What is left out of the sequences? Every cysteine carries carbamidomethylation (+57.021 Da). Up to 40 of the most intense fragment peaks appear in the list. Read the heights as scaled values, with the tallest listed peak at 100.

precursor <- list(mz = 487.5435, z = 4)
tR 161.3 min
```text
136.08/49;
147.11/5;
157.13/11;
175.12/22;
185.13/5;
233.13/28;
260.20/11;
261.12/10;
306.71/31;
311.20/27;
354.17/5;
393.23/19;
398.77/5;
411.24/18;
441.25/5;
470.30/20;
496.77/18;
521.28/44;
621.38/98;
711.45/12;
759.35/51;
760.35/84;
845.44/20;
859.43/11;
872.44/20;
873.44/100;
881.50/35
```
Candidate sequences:
1) RKEILALLEPYPLHVR (90%)
Molecular formula: C91H151N25O22
Monoisotopic mass: 1946.1466 Da
Share of listed intensity explained: 37%
Bond coverage: 5 of 15
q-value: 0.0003
Protein match: Polysaccharide biosynthesis protein (wbpM, Q88LX2)
Position in protein: 261-276
Organism: Pseudomonas putida
Neutral mass: 1946.145 Da
Stretches of unproven order: R1-A6, L7-E9, P10-Y11, P12-L13, H14-V15
Fragment annotation:
621.38	y5
136.08	imm Y
881.50	y7
311.20	y5^2
175.12	y1
496.77	y8-18^2
411.24	y3
711.45	b6
441.25	y7^2

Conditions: Biological source: Pseudomonas putida KT2440. Sample conditions: strain: PaW85 (KT2440 isogenic); material: whole cells; genotype: truA deletion; medium: M9 glucose + casamino acids; time: mid-log phase. Protease for the digest: trypsin. MS instrument: LTQ Orbitrap XL.